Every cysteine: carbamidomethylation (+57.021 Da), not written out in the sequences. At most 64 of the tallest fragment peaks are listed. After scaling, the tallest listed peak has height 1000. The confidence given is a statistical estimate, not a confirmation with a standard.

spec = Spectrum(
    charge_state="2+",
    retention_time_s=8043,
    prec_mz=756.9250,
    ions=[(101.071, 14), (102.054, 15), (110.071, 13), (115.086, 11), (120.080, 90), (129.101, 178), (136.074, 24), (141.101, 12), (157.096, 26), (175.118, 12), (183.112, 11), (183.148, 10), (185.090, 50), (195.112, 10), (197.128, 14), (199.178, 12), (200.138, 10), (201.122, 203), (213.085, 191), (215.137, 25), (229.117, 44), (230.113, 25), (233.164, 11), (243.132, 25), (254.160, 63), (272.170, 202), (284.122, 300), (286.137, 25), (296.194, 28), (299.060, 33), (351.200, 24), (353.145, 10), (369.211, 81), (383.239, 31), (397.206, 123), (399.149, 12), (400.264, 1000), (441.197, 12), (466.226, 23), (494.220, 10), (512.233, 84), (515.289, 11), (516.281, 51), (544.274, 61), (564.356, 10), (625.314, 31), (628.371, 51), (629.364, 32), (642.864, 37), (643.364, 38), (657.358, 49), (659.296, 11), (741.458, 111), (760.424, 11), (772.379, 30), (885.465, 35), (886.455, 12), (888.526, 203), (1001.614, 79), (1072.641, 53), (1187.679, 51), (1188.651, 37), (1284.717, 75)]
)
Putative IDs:
  DLPDALFIIDPRK	0.99
PTMs: none
Calculated mass: 1511.8348 Da
Error: +0.4 ppm
From protein: Small ribosomal subunit protein uS2 (rpsB, P21464)
Protein's organism: Bacillus subtilis
Observed mass: 1511.835 Da
Stretches of unproven order: D1-L2, P11-K13
Ions assigned: y3 at 400.264 | internal PDA at 284.122 | a2 at 201.122 | y7 at 888.526 | internal PD at 213.085 | y1-H2O at 129.101 | internal LPDA at 397.206 | y6 at 741.458 | F immonium at 120.080 | b5 at 512.233 | y8 at 1001.614 | y11 at 1284.717 | internal PR at 254.160 | internal PDALF at 544.274 | y9 at 1072.641 | y10 at 1187.679 | y5 at 628.371 | internal PD-CO at 185.090 | internal PDALFI at 657.358 | b2 at 229.117 | y11(2+)+i at 643.364 | y11(2+) at 642.864 | b8 at 885.465 | y3-NH3 at 383.239 | b6 at 625.314 | b7 at 772.379 | b4 at 441.197 | y4 at 515.289 | b5-H2O at 494.220

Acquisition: The sample is from Bacillus subtilis subsp. subtilis str. 168. Recorded for this sample: strain: 168 trp+; material: cells (intracellular proteins); extract: Lys-C digest; method: Q Exactive, HCD. Peptides were fragmented with HCD.